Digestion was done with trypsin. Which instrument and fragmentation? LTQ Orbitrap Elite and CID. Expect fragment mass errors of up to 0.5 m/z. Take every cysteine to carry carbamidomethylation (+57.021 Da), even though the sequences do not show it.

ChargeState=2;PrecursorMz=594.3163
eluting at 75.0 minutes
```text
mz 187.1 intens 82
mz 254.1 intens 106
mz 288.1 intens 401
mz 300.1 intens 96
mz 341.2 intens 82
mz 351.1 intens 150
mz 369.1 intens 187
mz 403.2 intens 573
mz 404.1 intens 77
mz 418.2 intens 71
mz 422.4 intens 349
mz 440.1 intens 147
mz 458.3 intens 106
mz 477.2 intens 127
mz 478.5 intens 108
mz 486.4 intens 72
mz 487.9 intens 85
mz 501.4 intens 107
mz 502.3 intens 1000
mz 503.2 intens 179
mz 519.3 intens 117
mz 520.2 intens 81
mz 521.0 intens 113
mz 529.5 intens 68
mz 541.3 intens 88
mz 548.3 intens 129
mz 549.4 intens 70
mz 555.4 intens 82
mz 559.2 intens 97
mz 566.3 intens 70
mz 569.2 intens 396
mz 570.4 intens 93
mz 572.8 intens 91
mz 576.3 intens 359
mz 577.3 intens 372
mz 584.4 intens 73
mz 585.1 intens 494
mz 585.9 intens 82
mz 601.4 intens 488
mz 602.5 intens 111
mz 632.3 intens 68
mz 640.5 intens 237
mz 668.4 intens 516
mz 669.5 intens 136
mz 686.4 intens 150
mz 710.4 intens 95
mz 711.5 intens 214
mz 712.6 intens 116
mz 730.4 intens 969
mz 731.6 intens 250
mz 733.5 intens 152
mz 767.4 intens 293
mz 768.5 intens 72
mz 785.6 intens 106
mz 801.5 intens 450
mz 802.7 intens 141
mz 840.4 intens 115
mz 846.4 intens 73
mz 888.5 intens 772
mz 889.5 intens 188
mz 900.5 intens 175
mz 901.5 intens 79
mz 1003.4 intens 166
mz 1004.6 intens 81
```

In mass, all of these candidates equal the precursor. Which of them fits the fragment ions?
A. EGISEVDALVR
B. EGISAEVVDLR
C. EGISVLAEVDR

Which one? B, EGISAEVVDLR. b and y ions with a match: 8 for A, 15 for B and 7 for C.

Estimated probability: 99%
Peak assignments:
  288.1 y2+
  403.2 y3+
  502.3 y4+
  601.4 y5+
  730.4 y6+
  801.5 y7+
  888.5 y8+
  501.4 y9++
  187.1 b2+
  300.1 b3+
  458.3 b5+
  686.4 b7+
  900.5 b9+
  584.4 y5-NH3+
  369.1 b4-H2O+
  440.1 b5-H2O+
  569.2 b6-H2O+
  668.4 b7-H2O+
  767.4 b8-H2O+
  585.1 prec-H2O++
  404.1 y3+ iso1
  503.2 y4+ iso1
  570.4 b6-H2O+ iso1
  602.5 y5+ iso1
  669.5 b7-H2O+ iso1
  731.6 y6+ iso1
  768.5 b8-H2O+ iso1
  889.5 y8+ iso1
  901.5 b9+ iso1